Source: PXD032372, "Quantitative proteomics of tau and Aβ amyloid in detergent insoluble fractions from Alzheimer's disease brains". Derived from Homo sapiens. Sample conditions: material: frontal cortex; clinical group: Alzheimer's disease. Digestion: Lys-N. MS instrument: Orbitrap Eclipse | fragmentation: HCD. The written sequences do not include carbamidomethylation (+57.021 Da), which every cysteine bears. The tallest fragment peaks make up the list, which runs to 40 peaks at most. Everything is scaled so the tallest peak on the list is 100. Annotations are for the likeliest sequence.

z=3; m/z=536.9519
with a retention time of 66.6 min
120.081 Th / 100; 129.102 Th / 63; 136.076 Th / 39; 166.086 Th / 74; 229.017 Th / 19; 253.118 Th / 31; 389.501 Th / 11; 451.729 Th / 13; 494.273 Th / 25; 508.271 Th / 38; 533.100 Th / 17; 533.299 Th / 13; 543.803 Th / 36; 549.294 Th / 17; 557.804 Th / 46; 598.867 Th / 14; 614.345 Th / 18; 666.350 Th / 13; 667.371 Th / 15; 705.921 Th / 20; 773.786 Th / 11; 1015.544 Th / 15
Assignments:
166.09 → y1 +F
253.12 → y2 +S
451.73 → b7²⁺
508.27 → b8²⁺ +L
557.80 → b9²⁺ +V
614.35 → b10²⁺ +L
549.29 → b9-NH3²⁺
120.08 → immonium F
Proposed peptides: {"KTLQRDCLVLESF": "confident"}
Mods: only the fixed ones; Calculated monoisotopic mass: 1607.8341 Da; Mass error: -0.2 ppm; Share of listed intensity explained: 52%; From protein: Phosphatidylinositol 4-phosphate 5-kinase type-1 gamma (PIP5K1C, O60331)